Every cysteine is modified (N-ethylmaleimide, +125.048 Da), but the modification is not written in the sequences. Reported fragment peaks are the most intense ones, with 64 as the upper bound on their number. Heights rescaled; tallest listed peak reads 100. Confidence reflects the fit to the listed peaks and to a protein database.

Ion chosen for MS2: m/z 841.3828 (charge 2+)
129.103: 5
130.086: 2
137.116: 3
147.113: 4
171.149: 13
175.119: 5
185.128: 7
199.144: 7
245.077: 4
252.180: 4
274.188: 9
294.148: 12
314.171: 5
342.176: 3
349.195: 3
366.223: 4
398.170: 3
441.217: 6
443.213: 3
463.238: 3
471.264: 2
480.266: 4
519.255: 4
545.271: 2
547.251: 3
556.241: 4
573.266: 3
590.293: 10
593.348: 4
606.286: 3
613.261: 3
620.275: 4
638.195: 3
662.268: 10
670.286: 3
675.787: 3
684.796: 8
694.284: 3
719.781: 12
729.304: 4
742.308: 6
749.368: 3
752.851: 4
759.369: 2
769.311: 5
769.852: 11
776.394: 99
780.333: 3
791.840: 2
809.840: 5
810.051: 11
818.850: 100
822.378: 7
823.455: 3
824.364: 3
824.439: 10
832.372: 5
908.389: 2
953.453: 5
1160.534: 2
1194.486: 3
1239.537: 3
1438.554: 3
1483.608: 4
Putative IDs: {"VVDEGNDQFR[+10.0083]CEK[+8.0142]": "35%"}
Measured neutral mass: 1680.751 Da
Fragment ions: y1-H2O 137.116; a2 171.149; b2 199.144; b3 314.171; b4 443.213; y9²⁺ 620.275; y10-H2O²⁺ 675.787; y10²⁺ 684.796; b7 729.304; y11²⁺ 742.308; y12²⁺ 791.840; precursor-H2O²⁺ 832.372; y6 953.453; y9 1239.537; y11 1483.608

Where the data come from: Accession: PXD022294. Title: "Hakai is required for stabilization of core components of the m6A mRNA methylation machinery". Origin (species): Drosophila melanogaster. The sample: strain: S2R+; material: cells; silac mix: Hakai knockdown (heavy) vs lacZ control knockdown (light), forward. Proteins were cut into peptides with trypsin. Recorded with HCD fragmentation (instrument: Q Exactive Plus).